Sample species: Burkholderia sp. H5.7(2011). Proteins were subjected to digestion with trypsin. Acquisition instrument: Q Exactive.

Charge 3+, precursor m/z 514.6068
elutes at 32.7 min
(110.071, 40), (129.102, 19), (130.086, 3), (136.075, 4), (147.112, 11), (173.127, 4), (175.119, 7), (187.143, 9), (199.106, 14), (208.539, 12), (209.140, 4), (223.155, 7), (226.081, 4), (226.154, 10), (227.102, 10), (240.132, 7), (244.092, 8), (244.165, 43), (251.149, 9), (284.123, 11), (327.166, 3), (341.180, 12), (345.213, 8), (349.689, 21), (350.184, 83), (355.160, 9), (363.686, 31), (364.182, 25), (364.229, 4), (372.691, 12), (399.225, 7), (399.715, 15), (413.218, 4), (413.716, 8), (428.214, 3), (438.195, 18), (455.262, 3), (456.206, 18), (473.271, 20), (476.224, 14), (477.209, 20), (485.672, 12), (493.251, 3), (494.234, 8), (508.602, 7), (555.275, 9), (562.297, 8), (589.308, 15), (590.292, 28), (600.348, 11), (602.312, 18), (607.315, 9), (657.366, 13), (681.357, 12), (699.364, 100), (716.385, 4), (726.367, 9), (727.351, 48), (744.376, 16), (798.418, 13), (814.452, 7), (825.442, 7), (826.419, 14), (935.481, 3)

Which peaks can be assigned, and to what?
imm(H)	110.071
y1-H2O	129.102
y1-NH3	130.086
y1	147.112
int(TP)	199.106
int(IH-CO)	223.155
b2-H2O	226.081
y2-H2O	226.154
int(PE)	227.102
b2	244.092
y2	244.165
int(IH)	251.149
int(PEG)	284.123
int(GATP)	327.166
y7-H2O++	341.180
y3	345.213
y7++	350.184
int(PEGA)	355.160
b6-H2O++	363.686
b6-NH3++	364.182
b6++	372.691
y4-NH3	399.225
y8++	399.715
b7-H2O++	413.218
b7-NH3++	413.716
y5-H2O	455.262
int(PEGAT)	456.206
y5	473.271
b4-H2O	476.224
b4-NH3	477.209
b4	494.234
parent-H2O+++	508.602
b10-NH3++	555.275
b5-H2O	589.308
b5-NH3	590.292
y6	602.312
b5	607.315
y7-H2O	681.357
y7	699.364
a6	716.385
b6-H2O	726.367
b6-NH3	727.351
b6	744.376
b7-NH3	826.419

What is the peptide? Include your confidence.
- QDIHIHVPEGATPK | very strong, 99%

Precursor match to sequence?
Error in ppm: -0.8 (calculated m/z 514.6072).

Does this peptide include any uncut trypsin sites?
No, none.

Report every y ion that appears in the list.
y1, y2, y3, y5, y6, y7 and y8.

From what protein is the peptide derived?
Lon protease (lon, A0AA88Z565, Burkholderia cepacia), residues 664 to 677; it is shared, with other genes numbering 1.